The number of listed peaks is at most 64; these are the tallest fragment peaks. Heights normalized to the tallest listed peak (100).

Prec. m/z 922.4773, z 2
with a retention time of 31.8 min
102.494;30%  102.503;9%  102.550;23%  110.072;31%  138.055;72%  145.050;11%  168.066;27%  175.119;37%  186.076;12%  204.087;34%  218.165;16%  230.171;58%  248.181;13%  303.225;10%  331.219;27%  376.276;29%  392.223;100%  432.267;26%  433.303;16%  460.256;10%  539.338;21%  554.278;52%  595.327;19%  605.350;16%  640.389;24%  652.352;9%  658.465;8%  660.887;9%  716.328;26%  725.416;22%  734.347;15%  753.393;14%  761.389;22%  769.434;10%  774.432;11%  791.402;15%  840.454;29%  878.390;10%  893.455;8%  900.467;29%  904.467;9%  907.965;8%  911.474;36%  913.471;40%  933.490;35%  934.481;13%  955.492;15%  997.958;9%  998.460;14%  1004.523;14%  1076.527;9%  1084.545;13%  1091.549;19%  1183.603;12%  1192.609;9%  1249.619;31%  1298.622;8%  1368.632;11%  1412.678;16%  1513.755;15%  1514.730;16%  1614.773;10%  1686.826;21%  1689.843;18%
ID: [TMT6plex]-TTYGTSAPSMTSAALR (prob. 0.99)
Modified residues: a TMT 6/10/11-plex tag on the N-terminus; Formula: C75[13C]4H131N20[15N]O27S; Theoretical neutral mass: 1842.9349 Da; Precursor mass error: +2.8 ppm; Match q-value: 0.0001; From protein: Aflatoxin B1 aldehyde reductase member 2 (Akr7a2, Q8CG45); Protein positions: 290-305; Species: Rattus norvegicus; Precursor neutral mass: 1842.940 Da; Residues whose order the peaks leave open: P8-L15
What each peak is:
175.119: y1
933.490: y9
1004.523: y10
1091.549: y11
1192.609: y12
1249.619: y13
1412.678: y14
1513.755: y15
331.219: b1
432.267: b2
595.327: b3
652.352: b4
753.393: b5
911.474: b7
893.455: b7-H2O
303.225: a1
913.471: parent-H2O 2+
230.171: cleaved tag

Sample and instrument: Taxon: Rattus norvegicus. Conditions of this sample: material: adenohypophysis; multiplexed conditions: negative control and GnRH (gonadorelin) treated. The peptides result from digestion with trypsin. The measurements used Q Exactive HF as the mass spectrometer and HCD for fragmentation.